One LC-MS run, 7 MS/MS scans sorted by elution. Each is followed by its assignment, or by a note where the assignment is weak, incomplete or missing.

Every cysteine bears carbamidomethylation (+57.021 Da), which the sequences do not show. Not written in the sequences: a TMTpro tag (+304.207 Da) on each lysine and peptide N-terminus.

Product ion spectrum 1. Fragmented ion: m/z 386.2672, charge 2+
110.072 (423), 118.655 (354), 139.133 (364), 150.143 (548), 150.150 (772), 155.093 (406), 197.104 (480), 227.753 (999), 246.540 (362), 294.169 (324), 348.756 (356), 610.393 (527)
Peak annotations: -
Top hit: unknown

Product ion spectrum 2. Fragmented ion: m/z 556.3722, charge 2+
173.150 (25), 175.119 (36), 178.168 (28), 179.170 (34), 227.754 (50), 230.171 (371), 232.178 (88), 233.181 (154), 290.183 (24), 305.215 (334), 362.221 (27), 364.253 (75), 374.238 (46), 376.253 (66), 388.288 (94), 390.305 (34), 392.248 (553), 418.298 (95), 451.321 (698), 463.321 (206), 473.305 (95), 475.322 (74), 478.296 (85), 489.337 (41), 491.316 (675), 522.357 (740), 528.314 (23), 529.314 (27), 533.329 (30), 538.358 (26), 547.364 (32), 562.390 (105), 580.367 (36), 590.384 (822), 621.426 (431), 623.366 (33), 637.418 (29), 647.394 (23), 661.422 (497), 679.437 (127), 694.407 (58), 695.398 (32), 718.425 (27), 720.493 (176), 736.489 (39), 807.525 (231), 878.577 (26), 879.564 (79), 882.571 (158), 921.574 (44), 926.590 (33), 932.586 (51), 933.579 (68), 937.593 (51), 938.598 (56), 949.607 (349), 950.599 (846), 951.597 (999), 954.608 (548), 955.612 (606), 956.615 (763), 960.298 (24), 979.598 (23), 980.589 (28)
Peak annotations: -
Top hit: not identified

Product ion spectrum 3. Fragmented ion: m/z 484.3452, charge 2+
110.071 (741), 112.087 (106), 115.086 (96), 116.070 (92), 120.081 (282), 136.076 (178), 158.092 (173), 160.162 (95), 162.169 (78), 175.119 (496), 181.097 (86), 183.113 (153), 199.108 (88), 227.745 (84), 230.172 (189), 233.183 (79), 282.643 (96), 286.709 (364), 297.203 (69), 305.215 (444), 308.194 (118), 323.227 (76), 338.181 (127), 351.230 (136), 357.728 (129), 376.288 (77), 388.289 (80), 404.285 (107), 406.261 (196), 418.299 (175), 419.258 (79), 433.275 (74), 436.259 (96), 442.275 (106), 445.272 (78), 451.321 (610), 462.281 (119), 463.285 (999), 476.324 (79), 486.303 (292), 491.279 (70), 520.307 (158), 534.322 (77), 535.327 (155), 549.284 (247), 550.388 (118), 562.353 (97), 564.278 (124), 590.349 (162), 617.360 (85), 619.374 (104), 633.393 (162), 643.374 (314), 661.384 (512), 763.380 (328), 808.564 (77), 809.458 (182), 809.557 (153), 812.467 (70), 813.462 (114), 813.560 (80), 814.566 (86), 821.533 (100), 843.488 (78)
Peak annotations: -
Top hit: no reliable match

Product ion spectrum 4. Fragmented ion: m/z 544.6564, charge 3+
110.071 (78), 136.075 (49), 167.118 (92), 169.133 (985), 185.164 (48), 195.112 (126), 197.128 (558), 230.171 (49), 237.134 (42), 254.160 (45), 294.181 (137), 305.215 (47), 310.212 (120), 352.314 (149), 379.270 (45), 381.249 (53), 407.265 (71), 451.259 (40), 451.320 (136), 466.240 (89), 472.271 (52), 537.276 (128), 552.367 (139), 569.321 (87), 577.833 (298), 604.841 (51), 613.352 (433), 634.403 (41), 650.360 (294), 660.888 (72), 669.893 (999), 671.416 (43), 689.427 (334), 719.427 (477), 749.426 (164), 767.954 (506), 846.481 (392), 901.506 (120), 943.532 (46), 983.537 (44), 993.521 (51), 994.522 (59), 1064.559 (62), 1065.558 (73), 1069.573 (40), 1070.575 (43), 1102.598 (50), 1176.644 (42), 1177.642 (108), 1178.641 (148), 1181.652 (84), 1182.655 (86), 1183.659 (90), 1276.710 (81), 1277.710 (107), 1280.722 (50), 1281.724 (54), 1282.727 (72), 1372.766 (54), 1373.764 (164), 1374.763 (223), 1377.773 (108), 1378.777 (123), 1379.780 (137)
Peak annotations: -
Top hit: no confident match

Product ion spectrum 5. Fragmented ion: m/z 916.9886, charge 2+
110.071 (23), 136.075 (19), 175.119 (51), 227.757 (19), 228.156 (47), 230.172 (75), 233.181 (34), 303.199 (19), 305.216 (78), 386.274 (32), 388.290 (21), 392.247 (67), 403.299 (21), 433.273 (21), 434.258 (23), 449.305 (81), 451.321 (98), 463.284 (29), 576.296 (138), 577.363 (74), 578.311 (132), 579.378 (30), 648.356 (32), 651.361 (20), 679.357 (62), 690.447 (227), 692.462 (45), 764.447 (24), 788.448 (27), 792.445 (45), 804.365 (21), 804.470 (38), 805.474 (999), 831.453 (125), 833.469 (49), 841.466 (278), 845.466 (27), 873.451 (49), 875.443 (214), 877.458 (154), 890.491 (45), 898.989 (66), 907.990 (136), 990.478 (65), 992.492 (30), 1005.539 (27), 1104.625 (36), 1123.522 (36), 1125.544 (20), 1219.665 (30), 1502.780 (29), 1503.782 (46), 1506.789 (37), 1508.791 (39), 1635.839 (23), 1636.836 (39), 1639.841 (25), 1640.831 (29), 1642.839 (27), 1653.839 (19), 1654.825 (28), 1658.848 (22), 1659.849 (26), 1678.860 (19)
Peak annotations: -
Top hit: unknown

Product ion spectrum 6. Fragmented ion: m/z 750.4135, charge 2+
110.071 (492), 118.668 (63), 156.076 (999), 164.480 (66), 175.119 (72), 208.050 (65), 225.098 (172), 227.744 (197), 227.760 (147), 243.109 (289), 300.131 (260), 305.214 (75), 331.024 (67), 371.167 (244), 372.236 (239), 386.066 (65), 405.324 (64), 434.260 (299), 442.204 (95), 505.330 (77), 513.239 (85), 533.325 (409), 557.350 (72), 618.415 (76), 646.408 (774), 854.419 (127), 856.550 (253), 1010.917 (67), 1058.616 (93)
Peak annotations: -
Top hit: no peptide assigned

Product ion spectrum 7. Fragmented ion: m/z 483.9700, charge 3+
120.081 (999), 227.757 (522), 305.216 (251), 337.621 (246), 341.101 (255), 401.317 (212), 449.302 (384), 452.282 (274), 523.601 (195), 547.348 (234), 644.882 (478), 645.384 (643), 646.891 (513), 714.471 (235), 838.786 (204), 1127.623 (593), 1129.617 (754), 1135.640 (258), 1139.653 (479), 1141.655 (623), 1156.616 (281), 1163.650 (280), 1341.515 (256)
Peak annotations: -
Top hit: not identified

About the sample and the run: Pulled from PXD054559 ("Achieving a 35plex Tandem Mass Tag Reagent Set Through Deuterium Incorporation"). The biological material was derived from Homo sapiens. Sample conditions: material: cells. Enzyme: trypsin. Frag. method: HCD.